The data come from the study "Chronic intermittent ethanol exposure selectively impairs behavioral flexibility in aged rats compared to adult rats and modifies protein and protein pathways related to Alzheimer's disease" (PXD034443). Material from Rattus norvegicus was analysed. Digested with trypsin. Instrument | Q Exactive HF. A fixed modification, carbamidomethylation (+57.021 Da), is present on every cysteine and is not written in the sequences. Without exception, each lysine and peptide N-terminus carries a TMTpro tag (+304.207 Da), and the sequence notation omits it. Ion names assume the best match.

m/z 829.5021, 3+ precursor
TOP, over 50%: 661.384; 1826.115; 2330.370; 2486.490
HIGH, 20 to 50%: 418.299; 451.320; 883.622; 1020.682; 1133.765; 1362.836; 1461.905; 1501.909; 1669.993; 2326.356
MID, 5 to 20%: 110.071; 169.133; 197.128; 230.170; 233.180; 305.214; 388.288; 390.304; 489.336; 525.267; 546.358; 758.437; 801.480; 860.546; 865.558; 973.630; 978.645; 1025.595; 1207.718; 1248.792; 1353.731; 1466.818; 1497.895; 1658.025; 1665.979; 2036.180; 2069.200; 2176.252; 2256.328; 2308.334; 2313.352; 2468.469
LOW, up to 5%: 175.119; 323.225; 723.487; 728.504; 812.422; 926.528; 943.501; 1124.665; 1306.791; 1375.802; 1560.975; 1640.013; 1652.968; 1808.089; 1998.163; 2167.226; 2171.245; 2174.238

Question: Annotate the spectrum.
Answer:
ion	m/z
y1 +K	451.32
y2 +K	883.62
y3 +H	1020.68
y4 +I	1133.77
y5 +D	1248.79
y6 +N	1362.84
y7 +V	1461.91
y8 +V	1560.98
y9 +P	1658.03
y11 +PA	1826.12
y13 +GD	1998.16
y14 +A	2069.20
b1 +L	418.30
b2 +A	489.34
b3 +G	546.36
b4 +D	661.38
b5 +P	758.44
b7 +AP	926.53
b8 +V	1025.60
b9 +V	1124.67
b11 +ND	1353.73
b12 +I	1466.82
b14 +HK	2036.18
y9-H2O	1640.01
y11-H2O	1808.09
a1	390.30
p	2486.49
PV-CO internal	169.13
PV internal	197.13
PVVND internal	525.27
imm. H	110.07
tag ion	305.21

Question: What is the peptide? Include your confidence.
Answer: LAGDPAPVVNDIHKK
P(correct): 0.99
Could also be: none

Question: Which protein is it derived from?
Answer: Dystroglycan 1 (Dag1, F1M8K0), residues 610 to 624; the same sequence is also encoded elsewhere (other genes: 1).

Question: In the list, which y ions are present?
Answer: y1, y2, y3, y4, y5, y6, y7, y8, y9, y11, y13 and y14.

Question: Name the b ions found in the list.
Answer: b1, b2, b3, b4, b5, b7, b8, b9, b11, b12 and b14.

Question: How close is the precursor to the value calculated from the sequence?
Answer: Compared with the calculated m/z (829.5019), the error amounts to +0.3 ppm.